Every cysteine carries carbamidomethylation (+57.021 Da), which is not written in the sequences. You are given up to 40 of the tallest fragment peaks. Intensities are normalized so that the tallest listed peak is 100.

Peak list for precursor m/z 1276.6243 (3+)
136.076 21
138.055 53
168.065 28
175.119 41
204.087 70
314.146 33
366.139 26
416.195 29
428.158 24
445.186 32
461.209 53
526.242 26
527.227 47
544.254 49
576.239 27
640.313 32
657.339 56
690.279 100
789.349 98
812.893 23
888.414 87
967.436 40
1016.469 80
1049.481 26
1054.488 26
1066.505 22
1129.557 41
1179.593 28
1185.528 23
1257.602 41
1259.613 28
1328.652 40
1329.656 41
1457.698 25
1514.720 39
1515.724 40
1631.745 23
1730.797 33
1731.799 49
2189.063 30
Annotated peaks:
175.119  y1 +R
461.209  y4 +NGD
576.239  y5 +D
690.279  y6 +N
789.349  y7 +V
888.414  y8 +V
1016.469  y9 +Q
1129.557  y10 +I
1328.652  y12 +AQ
1457.698  y13 +E
1514.720  y14 +G
1730.797  y16 +TD
314.146  b3 +QNA
445.186  b4 +M
544.254  b5 +V
657.339  b6 +L
428.158  b4-NH3
526.242  b5-H2O
527.227  b5-NH3
640.313  b6-NH3
416.195  internal NAMV
136.076  imm. Y
1329.656  y12 isotope
1515.724  y14 isotope
1731.799  y16 isotope
Candidates, best first:
  QNAMVLPQWNANANAVLYVTDGEAQIQVVNDNGDR - 90%
Modified residues: none; Molecular formula: C163H255N49O56S; Mass error: +4.6 ppm; Explained intensity: 70%; Stretches of unproven order: Q1-A3, P7-V19, T20-D21, A24-Q25, N32-D34

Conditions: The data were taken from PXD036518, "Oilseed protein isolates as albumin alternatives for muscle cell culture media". Sample conditions: organism: Brassica napus; material: rapeseed protein isolate; extract: alkaline extraction, acid precipitation, soluble at pH 7.2, ultrafiltration 3 kDa. enzyme=trypsin. Mass spectrometer Orbitrap Exploris 480, fragmentation HCD.